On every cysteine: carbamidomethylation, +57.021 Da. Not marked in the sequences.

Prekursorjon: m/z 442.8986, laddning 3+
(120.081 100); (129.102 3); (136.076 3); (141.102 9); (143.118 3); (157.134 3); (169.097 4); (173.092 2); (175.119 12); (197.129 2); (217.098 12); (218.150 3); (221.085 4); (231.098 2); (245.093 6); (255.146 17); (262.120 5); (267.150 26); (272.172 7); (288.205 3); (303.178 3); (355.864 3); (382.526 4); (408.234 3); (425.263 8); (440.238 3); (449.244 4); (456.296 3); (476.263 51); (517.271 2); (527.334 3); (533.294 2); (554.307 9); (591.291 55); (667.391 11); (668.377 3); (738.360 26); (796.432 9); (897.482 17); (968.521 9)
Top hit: FNPATEIEHLR
Estimated confidence: 99%
PTMs: none
Elemental formula: C59H91N17O18
Monoisotopic mass: 1325.6728 Da
Mass error: +0.9 ppm
Share of listed intensity explained: 49%
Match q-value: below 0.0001
From protein: Putative cytochrome P450 141 (cyp141, P9WPL7)
Protein positions: 278-288
Organism: Mycobacterium tuberculosis
Residues the ladder does not order: F1-N2
Marked peaks:
(120.081 100) = imm. F; (129.102 3) = ?; (136.076 3) = ?; (141.102 9) = PA-CO internal; (143.118 3) = ?; (157.134 3) = ?; (169.097 4) = PA internal; (173.092 2) = AT internal; (175.119 12) = y1; (197.129 2) = ?; (217.098 12) = ?; (218.150 3) = ?; (221.085 4) = ?; (231.098 2) = TE internal; (245.093 6) = b2-NH3; (255.146 17) = ?; (262.120 5) = b2; (267.150 26) = ?; (272.172 7) = ?; (288.205 3) = y2; (303.178 3) = ?; (355.864 3) = y9(3+); (382.526 4) = ?; (408.234 3) = y3-NH3; (425.263 8) = y3; (440.238 3) = y7-H2O(2+); (449.244 4) = y7(2+); (456.296 3) = ?; (476.263 51) = ?; (517.271 2) = ?; (527.334 3) = ?; (533.294 2) = y9(2+); (554.307 9) = y4; (591.291 55) = ?; (667.391 11) = y5; (668.377 3) = ?; (738.360 26) = ?; (796.432 9) = y6; (897.482 17) = y7; (968.521 9) = y8

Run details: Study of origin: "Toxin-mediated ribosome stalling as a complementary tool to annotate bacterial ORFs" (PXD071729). The sample comes from Mycobacterium tuberculosis H37Rv. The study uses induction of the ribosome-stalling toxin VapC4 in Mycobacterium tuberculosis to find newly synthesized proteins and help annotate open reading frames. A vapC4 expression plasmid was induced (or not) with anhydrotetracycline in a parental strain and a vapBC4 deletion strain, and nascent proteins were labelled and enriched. Digestion was done with trypsin. Data were collected on Orbitrap Eclipse.